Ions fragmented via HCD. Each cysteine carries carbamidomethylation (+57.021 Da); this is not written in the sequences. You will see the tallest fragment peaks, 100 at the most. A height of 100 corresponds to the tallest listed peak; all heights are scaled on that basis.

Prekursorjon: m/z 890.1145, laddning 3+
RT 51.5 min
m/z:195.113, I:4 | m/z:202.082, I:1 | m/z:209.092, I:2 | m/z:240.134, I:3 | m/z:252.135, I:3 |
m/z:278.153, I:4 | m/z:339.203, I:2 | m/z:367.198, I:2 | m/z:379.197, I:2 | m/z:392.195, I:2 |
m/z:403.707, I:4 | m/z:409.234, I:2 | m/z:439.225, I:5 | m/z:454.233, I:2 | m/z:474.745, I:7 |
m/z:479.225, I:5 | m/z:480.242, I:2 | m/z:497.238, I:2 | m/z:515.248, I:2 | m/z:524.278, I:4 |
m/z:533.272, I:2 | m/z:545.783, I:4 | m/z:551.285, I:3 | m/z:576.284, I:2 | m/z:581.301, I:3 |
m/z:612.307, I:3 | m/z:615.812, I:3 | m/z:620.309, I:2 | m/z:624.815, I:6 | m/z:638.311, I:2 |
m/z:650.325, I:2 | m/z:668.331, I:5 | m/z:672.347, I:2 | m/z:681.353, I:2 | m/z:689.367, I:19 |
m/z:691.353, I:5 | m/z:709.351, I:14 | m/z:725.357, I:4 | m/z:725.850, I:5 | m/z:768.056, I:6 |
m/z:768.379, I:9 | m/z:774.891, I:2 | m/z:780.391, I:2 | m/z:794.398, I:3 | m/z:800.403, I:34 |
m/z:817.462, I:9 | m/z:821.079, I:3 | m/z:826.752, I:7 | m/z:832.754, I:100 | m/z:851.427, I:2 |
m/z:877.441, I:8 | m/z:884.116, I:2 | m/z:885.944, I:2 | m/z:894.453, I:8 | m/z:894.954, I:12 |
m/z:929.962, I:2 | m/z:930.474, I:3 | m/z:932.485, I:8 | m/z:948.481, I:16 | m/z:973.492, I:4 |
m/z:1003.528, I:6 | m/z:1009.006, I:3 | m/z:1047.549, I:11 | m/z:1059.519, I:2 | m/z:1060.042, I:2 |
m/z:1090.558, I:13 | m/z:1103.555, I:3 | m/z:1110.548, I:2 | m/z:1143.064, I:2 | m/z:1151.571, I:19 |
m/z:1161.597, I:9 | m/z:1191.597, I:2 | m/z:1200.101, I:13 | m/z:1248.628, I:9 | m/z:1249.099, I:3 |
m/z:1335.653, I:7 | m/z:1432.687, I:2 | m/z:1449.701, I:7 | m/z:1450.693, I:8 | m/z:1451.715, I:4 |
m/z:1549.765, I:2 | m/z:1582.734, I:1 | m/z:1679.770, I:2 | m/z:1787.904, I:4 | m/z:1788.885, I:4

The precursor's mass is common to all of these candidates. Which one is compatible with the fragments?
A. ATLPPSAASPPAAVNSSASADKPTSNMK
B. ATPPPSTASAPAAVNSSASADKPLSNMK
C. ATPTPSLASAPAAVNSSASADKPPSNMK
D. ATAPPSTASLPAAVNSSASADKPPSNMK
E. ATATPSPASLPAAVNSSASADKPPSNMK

Best fit: B
How many b and y ions match? 4 for A, 29 for B, 6 for C, 5 for D and 5 for E.

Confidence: high
Peak assignments: 278.15 (y2), 392.20 (y3), 479.23 (y4), 689.37 (y6), 817.46 (y7), 409.23 (y7++), 932.49 (y8), 1003.53 (y9), 1090.56 (y10), 545.78 (y10++), 1161.60 (y11), 581.30 (y11++), 1248.63 (y12), 624.82 (y12++), 1335.65 (y13), 668.33 (y13++), 1449.70 (y14), 725.36 (y14++), 774.89 (y15++), 1787.90 (y18), 894.45 (y18++), 929.96 (y19++), 973.49 (y20++), 1009.01 (y21++), 1059.52 (y22++), 1151.57 (y24++), 1200.10 (y25++), 800.40 (y25+++), 832.75 (y26+++), 367.20 (b4), 551.29 (b6), 672.35 (y6-NH3), 615.81 (y12-H2O++), 1432.69 (y14-NH3), 885.94 (y18-NH3++), 1143.06 (y24-NH3++), 1191.60 (y25-NH3++), 252.14 (b3-H2O), 533.27 (b6-H2O), 339.20 (a4), 884.12 (p-H2O+++), 240.13 (int APA), 379.20 (int PPPS), 454.23 (int PPSTA), 515.25 (int PSTASA), 894.95 (y18++ iso1), 1450.69 (y14 iso1)